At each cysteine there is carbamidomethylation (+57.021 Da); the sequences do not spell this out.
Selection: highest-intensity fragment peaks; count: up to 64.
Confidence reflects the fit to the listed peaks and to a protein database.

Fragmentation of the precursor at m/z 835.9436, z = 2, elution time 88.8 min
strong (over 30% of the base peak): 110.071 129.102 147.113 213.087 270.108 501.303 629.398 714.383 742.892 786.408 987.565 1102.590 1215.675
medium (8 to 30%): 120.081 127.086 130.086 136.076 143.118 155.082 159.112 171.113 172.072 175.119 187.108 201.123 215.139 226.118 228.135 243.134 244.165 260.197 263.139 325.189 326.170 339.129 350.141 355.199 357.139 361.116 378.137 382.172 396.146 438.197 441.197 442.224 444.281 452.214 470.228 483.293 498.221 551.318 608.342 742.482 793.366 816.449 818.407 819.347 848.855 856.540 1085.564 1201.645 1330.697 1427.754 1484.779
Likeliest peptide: VSGPDLDMNLKGPSLK
Confidence: 0.99
Close rivals: n/a
Molecular formula: C72H123N19O24S | Calculated monoisotopic mass: 1669.8709 Da | Precursor mass error: +1.0 ppm | Protein: AHNAK nucleoprotein (Ahnak, E9Q616) | Taxon: Mus musculus | Order not shown by the fragments: M8-N9, P13-S14
Peak annotations: 127.086 [internal GP-CO] | 129.102 [y1-H2O] | 130.086 [y1-NH3] | 147.113 [y1] | 155.082 [internal GP] | 159.112 [a2] | 187.108 [b2] | 201.123 [internal SL] | 213.087 [internal PD] | 226.118 [b3-H2O] | 228.135 [internal NL] | 260.197 [y2] | 270.108 [internal GPD] | 326.170 [internal PDL] | 355.199 [internal GPSL] | 357.139 [internal SGPD] | 361.116 [internal DMN] | 438.197 [b5-H2O] | 441.197 [internal PDLD] | 444.281 [y4] | 483.293 [y5-H2O] | 501.303 [y5] | 608.342 [y11²⁺] | 629.398 [y6] | 714.383 [y13²⁺] | 742.482 [y7] | 742.892 [y14²⁺] | 786.408 [y15²⁺] | 987.565 [y9] | 1085.564 [y10-NH3] | 1102.590 [y10] | 1215.675 [y11] | 1330.697 [y12] | 1427.754 [y13] | 1484.779 [y14]

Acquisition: The specimen is from Mus musculus. Cleaved with trypsin. The peptide ions were fragmented by HCD; the mass spectrometer was Orbitrap Exploris 480.